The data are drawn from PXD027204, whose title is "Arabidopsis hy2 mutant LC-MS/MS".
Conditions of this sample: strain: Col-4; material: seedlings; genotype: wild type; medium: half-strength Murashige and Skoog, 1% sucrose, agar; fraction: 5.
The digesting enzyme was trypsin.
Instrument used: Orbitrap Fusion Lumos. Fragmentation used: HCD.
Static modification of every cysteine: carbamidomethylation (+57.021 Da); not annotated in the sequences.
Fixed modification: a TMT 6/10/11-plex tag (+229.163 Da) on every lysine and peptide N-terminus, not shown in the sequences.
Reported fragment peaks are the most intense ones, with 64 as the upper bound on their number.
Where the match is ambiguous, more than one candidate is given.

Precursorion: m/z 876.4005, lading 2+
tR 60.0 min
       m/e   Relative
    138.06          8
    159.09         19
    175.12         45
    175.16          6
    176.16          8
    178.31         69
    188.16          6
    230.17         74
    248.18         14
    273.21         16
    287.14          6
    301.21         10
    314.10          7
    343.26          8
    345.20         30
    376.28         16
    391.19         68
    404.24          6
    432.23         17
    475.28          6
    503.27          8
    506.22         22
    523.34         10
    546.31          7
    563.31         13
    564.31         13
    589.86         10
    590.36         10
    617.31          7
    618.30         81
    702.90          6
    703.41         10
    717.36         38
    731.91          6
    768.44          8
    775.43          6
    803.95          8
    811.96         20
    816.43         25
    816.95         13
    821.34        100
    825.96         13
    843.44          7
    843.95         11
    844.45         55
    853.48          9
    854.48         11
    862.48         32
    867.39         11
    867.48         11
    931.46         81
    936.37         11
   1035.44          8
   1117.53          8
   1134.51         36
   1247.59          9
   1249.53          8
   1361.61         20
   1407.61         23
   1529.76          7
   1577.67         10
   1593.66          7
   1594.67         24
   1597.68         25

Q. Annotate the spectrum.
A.
175.12	y1 +R
391.19	y3 +SE
506.22	y4 +D
821.34	y6 +WE
936.37	y7 +D
1035.44	y8 +V
1134.51	y9 +V
1249.53	y10 +D
1407.61	y12 +SA
345.20	b1 +D
432.23	b2 +S
503.27	b3 +A
618.30	b4 +D
717.36	b5 +V
816.43	b6 +V
931.46	b7 +D
1117.53	b8 +W
1361.61	b10 +ED
287.14	y2-NH3
404.24	a2
475.28	a3
867.39	parent-H2O++
159.09	W immonium
230.17	whole tag

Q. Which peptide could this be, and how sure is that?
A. DSADVVDWEDSER [confident, 99%]

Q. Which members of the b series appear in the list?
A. b1, b2, b3, b4, b5, b6, b7, b8 and b10.

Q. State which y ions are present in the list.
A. y1, y3, y4, y6, y7, y8, y9, y10 and y12.